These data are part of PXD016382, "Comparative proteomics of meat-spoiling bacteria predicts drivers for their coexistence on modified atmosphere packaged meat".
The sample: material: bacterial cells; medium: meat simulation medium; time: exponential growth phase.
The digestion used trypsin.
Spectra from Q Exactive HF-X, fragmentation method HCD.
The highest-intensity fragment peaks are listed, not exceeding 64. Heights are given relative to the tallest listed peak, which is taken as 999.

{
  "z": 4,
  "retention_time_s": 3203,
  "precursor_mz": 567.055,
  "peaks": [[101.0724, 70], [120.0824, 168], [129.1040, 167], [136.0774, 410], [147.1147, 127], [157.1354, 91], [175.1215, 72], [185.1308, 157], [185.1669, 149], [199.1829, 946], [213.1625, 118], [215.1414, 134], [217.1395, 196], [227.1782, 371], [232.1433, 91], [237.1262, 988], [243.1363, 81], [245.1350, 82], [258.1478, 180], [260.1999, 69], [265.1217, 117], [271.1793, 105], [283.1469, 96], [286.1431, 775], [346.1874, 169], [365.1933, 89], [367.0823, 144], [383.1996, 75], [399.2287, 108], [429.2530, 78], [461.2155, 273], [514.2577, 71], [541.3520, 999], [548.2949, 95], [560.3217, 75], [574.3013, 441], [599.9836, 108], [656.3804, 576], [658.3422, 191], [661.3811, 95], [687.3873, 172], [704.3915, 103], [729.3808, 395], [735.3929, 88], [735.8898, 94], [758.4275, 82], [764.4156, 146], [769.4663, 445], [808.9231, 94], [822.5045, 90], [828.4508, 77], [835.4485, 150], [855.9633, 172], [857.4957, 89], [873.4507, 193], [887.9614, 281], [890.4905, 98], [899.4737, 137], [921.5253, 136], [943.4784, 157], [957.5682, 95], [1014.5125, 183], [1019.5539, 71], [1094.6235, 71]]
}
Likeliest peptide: IITYGTFDM(ox)LHYGHINLLK 0.90
PTMs: oxidation on M9
Chemical formula: C106H161N25O28S
Calculated monoisotopic mass: 2264.1664 Da
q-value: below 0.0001
Source protein: Glycerol-3-phosphate cytidylyltransferase (tagD, A0AB35FXB4)
Position in protein: 4-22
Taxon: Leuconostoc gelidum
Order not shown by the fragments: T3-Y4, G5-T6, D8-L10, Y12-L17
Ion assignments:
| m/z | ion |
|---|---|
| 147.1147 | y1 |
| 260.1999 | y2 |
| 957.5682 | y8 |
| 1094.6235 | y9 |
| 735.3929 | y12^2+ |
| 808.9231 | y13^2+ |
| 887.9614 | y15^2+ |
| 227.1782 | b2 |
| 129.1040 | y1-18 |
| 855.9633 | y15-64^2+ |
| 199.1829 | a2 |
| 120.0824 | Imm-F |
| 136.0774 | Imm-Y |
| 735.8898 | y12^2+ isotope |
Looks chimeric with: RMLQEAVDALIDNGR, 3+, precursor 567.64. Ions: y1 175.1215, y2 232.1433, y3 346.1874, y4 461.2155, y5 574.3013, b5 658.3422, y6 687.3873, b6 729.3808, y7 758.4275, b7 828.4508, y8 873.4507, b8 943.4784, b9 1014.5125